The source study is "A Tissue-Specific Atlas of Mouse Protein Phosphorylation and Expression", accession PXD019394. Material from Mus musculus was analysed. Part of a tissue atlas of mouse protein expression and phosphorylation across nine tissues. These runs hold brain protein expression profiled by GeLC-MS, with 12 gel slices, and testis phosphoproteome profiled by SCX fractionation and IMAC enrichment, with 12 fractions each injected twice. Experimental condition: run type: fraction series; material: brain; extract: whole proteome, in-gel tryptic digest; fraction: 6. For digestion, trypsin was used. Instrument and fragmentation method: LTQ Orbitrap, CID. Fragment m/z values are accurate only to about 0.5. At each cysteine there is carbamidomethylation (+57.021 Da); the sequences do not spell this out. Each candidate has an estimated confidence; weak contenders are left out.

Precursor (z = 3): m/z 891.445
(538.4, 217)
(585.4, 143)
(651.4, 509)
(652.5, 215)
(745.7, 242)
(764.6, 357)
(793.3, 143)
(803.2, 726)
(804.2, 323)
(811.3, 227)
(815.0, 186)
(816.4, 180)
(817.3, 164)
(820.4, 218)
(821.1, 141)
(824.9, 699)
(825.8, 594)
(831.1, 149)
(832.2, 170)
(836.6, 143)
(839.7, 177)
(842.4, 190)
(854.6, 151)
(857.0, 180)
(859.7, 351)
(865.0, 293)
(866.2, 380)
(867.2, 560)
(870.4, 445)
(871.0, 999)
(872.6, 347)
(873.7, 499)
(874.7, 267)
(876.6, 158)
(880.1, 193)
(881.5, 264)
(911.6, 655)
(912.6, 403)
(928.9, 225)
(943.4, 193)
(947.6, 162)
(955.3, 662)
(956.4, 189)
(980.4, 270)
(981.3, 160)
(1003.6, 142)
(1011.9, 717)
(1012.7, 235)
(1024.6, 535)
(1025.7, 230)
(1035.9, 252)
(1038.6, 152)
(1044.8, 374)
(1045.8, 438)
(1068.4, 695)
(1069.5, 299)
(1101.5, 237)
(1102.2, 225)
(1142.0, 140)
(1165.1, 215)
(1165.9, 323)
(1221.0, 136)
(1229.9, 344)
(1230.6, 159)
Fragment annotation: 538.4 [y4], 651.4 [y5], 764.6 [y6], 911.6 [y7], 1024.6 [y8], 745.7 [y12^2], 803.2 [y13^2], 859.7 [y14^2], 980.4 [y16^2], 1044.8 [y17^2], 1101.5 [y18^2], 1165.1 [y19^2], 1229.9 [y20^2], 820.4 [y20^3], 585.4 [b5], 842.4 [b7], 824.9 [b14^2], 881.5 [b15^2], 955.3 [b16^2], 1011.9 [b17^2], 1068.4 [b18^2], 1142.0 [b19^2], 652.5 [y5 isotope], 912.6 [y7 isotope], 1025.7 [y8 isotope]
Match: DVEQLEQLIDNHDVIFLLM[+15.9949]DTR
Chance of being right: 99%
Elemental formula: C116H186N30O40S
Calculated monoisotopic mass: 2671.3163 Da
Backbone bonds with an ion: 15 of 21
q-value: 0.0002
Protein match: Ubiquitin-like modifier-activating enzyme ATG7 (Atg7, Q9D906)
Position in protein: 453-474
Species: Mus musculus
Measured neutral mass: 2671.313 Da
Stretches of unproven order: D1-V2, N11-V14, D20-R22